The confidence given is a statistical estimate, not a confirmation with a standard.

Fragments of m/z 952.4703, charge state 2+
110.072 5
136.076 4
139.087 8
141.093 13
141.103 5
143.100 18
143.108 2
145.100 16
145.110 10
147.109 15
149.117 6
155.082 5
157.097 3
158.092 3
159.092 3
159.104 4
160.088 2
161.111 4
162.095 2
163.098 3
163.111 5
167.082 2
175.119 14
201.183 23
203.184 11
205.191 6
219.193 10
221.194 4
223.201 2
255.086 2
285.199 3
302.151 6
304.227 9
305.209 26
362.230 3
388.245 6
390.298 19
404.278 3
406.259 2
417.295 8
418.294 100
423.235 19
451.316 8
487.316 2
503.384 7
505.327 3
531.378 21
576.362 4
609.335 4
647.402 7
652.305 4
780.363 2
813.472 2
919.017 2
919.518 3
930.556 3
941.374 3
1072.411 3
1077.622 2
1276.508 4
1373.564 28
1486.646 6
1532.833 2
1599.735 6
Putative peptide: [iTRAQ8plex]-IIPGFMC[Carbamidomethyl]Q[Deamidated]GGDFTR, 0.90
Modifications: an iTRAQ 8-plex tag on the N-terminus, carbamidomethylation on C7 and deamidation on Q8
Precursor mass error: -0.8 ppm
Matched intensity: 44%
Labelled peaks:
110.072 5 unknown
136.076 4 unknown
139.087 8 unknown
141.093 13 unknown
141.103 5 unknown
143.100 18 unknown
143.108 2 unknown
145.100 16 unknown
145.110 10 unknown
147.109 15 unknown
149.117 6 unknown
155.082 5 internal-PG
157.097 3 unknown
158.092 3 y1-NH3
159.092 3 unknown
159.104 4 unknown
160.088 2 unknown
161.111 4 unknown
162.095 2 unknown
163.098 3 unknown
163.111 5 unknown
167.082 2 unknown
175.119 14 y1
201.183 23 unknown
203.184 11 unknown
205.191 6 unknown
219.193 10 unknown
221.194 4 unknown
223.201 2 unknown
255.086 2 unknown
285.199 3 unknown
302.151 6 internal-PGF
304.227 9 unknown
305.209 26 unknown
362.230 3 unknown
388.245 6 unknown
390.298 19 a1
404.278 3 unknown
406.259 2 unknown
417.295 8 unknown
418.294 100 b1
423.235 19 y3
451.316 8 unknown
487.316 2 unknown
503.384 7 a2
505.327 3 unknown
531.378 21 b2
576.362 4 unknown
609.335 4 unknown
647.402 7 unknown
652.305 4 y6
780.363 2 unknown
813.472 2 unknown
919.017 2 unknown
919.518 3 unknown
930.556 3 unknown
941.374 3 y8
1072.411 3 y9
1077.622 2 unknown
1276.508 4 y11
1373.564 28 y12
1486.646 6 y13
1532.833 2 unknown
1599.735 6 unknown

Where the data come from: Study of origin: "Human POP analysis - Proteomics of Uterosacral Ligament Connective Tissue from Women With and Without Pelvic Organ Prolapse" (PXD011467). organism=Homo sapiens. Recorded for this sample: material: uterosacral ligament connective tissue. Proteolysis was carried out with trypsin. The measurements were made on Q Exactive.